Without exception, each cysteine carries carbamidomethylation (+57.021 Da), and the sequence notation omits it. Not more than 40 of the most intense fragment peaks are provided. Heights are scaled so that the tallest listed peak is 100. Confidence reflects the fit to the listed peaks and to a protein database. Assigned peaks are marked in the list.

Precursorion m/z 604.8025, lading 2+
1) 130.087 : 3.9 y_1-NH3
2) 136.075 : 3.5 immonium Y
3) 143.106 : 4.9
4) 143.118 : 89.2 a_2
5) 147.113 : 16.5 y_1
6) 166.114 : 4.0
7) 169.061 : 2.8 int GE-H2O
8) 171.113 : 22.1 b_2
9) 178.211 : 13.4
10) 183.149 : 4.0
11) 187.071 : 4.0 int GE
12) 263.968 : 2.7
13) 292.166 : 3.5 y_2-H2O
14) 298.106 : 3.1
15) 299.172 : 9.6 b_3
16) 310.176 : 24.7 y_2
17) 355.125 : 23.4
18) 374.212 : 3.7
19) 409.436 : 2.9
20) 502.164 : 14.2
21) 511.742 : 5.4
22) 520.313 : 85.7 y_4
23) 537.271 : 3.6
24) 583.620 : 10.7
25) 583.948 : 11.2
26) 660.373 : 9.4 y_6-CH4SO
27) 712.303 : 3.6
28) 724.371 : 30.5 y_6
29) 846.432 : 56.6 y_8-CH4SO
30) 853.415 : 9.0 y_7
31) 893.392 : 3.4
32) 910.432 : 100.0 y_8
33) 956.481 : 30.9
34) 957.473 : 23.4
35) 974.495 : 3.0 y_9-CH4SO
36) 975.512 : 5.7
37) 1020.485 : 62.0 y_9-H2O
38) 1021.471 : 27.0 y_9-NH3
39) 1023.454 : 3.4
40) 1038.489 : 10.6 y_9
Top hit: GIQGEGM(ox)PLYK
Confidence in the match: confident, 99%
Other candidates: none in contention
Elemental formula: C53H85N13O17S
Calculated monoisotopic mass: 1207.5907 Da
Error: -0.2 ppm
Matched intensity: 76%
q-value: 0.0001
From protein: DnaJ homolog subfamily A member 2-like (LOC113501015, A0A7E5WAV9)
Residues: 305-315

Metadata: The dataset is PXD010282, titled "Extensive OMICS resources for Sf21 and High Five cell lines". Species in the dataset: Spodoptera frugiperda and Trichoplusia ni. The sample: strain: High Five; material: cells; extract: tryptic peptides, high pH reversed-phase prefractionated; method: MaxQuant Andromeda peak list, HCD FTMS. The peptides come from proteins digested with trypsin. Charge deconvolution was applied to those fragments whose charge was readable.